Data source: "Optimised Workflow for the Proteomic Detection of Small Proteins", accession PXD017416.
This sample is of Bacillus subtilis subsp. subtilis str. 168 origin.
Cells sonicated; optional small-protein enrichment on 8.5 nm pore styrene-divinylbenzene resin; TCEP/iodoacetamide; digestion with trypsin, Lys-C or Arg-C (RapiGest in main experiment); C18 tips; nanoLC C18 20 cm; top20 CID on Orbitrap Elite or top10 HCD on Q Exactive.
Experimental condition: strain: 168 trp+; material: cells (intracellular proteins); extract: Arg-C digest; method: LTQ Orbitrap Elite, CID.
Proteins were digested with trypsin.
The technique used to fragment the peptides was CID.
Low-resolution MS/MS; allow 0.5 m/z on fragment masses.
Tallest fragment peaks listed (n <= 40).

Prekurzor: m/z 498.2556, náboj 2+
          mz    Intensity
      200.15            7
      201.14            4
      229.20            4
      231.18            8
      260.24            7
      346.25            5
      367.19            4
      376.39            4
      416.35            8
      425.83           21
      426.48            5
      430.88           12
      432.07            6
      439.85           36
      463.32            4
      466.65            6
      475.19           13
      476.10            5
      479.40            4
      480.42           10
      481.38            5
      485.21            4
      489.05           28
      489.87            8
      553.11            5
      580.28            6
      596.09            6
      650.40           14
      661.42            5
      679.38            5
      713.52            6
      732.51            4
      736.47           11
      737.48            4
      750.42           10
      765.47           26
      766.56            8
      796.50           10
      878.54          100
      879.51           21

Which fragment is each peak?
ion	m/z
y(2)	231.18
y(3)	346.25
y(7)	796.50
b(2)	200.15
b(4)	416.35
b(6)	650.40
b(7)	765.47
b(8)	878.54
b(8)++	439.85
b(7) 13C	766.56
b(8) 13C	879.51

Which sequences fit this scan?
AKESSFDIV
Match confidence: 0.99

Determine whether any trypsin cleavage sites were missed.
Missed after K2; count 1.